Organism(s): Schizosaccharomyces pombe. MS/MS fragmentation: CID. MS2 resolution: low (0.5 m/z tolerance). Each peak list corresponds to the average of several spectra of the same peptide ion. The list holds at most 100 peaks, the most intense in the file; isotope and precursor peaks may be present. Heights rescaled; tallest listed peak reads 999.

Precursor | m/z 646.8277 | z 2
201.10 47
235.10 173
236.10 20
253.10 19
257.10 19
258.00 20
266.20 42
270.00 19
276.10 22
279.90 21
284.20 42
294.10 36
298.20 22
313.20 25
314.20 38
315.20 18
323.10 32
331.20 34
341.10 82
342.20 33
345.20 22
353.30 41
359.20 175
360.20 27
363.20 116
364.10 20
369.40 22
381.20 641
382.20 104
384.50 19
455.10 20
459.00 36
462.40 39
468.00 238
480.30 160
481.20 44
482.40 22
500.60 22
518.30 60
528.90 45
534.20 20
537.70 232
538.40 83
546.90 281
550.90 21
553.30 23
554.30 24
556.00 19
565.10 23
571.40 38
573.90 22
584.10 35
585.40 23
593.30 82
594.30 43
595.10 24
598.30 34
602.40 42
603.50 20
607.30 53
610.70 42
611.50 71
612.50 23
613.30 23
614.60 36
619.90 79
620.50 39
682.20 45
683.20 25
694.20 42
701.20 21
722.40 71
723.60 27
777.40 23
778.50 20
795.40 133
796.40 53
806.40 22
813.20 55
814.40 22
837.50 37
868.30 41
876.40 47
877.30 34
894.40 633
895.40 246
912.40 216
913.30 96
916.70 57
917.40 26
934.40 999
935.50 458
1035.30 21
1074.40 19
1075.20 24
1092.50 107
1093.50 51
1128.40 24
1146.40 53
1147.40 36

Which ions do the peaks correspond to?
b2 at 201.10 | b3 at 258.00 | y2 at 284.20 | a4 at 331.20 | b4-H2O at 341.10 | b4 at 359.20 | b4 M+1 at 360.20 | y3-H2O at 363.20 | y3 at 381.20 | y3 M+1 at 382.20 | y8^2 at 468.00 | y4 at 480.30 | y4 M+1 at 481.20 | y10^2 at 546.90 | b6-H2O at 553.30 | y5 at 593.30 | b7-H2O at 682.20 | b7-H2O M+1 at 683.20 | y6 at 722.40 | y6 M+1 at 723.60 | b8-H2O at 795.40 | b8-H2O M+1 at 796.40 | y7 at 837.50 | b9-H2O at 894.40 | b9-H2O M+1 at 895.40 | b9 at 912.40 | b9 M+1 at 913.30 | y8-NH3 at 917.40 | y8 at 934.40 | y8 M+1 at 935.50 | y10 at 1092.50 | y10 M+1 at 1093.50

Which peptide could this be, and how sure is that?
{"AEGTPDEIVPHK": "99%"}

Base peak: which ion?
The peak at m/z 934.40 is assigned to y8, which represents the last 8 residues (PDEIVPHK), charge 1+.

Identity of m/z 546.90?
It is y10^2 at m/z 546.90: the last 10 residues (GTPDEIVPHK), charge 2+.

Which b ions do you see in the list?
b2, b3, b4 and b9.

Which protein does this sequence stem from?
Glucose-6-phosphate isomerase (pgi1, P78917), residues 452 to 463.